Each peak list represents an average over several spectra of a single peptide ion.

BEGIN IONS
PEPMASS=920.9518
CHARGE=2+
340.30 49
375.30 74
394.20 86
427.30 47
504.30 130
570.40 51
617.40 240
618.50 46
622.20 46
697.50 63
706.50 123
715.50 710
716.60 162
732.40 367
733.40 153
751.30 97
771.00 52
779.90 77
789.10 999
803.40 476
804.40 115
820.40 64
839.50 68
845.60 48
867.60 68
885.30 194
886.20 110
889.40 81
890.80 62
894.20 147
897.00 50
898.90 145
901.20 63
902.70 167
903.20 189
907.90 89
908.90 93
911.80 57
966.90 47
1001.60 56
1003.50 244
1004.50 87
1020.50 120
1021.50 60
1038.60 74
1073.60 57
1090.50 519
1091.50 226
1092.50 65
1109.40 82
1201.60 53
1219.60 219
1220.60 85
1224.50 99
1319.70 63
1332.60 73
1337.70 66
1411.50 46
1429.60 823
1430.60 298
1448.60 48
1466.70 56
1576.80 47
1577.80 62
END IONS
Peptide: YTFPLESSLADLEEAR
Confidence: 0.99
PTMs: none | Calculated monoisotopic mass: 1839.8891 Da | Species: Schizosaccharomyces pombe | Order not shown by the fragments: S8-L9, E14-R16
Peaks accounted for:
mz,ion
375.30,y3+
394.20,b3-H2O+
504.30,y4+
617.40,y5+
618.50,y5+ M+1
622.20,b5+
706.50,y13-H2O++
715.50,y13++
732.40,y6+
751.30,b6+
779.90,y14-H2O++
789.10,y14++
803.40,y7+
804.40,y7+ M+1
820.40,b7-H2O+
839.50,y15++
1003.50,y9+
1004.50,y9+ M+1
1020.50,b9-H2O+
1021.50,b9-H2O+ M+1
1038.60,b9+
1073.60,y10-NH3+
1090.50,y10+
1109.40,b10+
1201.60,y11-H2O+
1219.60,y11+
1220.60,y11+ M+1
1224.50,b11+
1319.70,b12-H2O+
1332.60,y12+
1337.70,b12+
1429.60,y13+
1430.60,y13+ M+1
1448.60,b13-H2O+
1466.70,b13+
1576.80,y14+
1577.80,b14-H2O+

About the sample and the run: Source species: Schizosaccharomyces pombe. Spectra were acquired by CID fragmentation. Fragments were measured at unit resolution, so match them within 0.5 m/z.